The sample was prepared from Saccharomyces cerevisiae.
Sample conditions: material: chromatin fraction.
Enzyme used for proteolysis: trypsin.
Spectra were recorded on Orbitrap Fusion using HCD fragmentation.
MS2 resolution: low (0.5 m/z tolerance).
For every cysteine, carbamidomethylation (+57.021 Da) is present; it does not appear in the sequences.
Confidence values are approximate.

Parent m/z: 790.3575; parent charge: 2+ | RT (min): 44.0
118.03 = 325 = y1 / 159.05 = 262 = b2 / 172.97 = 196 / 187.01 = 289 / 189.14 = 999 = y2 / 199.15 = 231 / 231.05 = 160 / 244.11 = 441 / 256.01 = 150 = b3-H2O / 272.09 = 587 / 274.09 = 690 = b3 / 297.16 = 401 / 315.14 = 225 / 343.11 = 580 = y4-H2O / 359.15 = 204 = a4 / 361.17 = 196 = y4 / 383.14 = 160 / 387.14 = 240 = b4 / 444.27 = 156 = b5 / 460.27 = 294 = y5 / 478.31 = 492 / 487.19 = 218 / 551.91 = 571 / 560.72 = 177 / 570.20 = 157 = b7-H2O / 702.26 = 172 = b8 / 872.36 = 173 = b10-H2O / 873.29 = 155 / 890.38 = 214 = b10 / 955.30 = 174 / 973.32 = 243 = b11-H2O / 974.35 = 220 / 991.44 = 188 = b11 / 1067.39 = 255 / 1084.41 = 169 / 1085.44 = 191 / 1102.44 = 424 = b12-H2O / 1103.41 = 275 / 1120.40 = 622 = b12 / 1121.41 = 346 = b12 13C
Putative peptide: TGDLGGSNSTTEVGDAV (prob. 99%)
Formula: C62H102N18O30 | Monoisotopic mass: 1578.7009 Da | Error: -0.3 ppm | Matched intensity: 54% | Backbone bonds with an ion: 11 of 16 | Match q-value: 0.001 | Protein: 3-isopropylmalate dehydrogenase (LEU2, P04173) | Residues: 339-355 | Order not shown by the fragments: T1-G2, G6-N8, S9-T10, G14-D15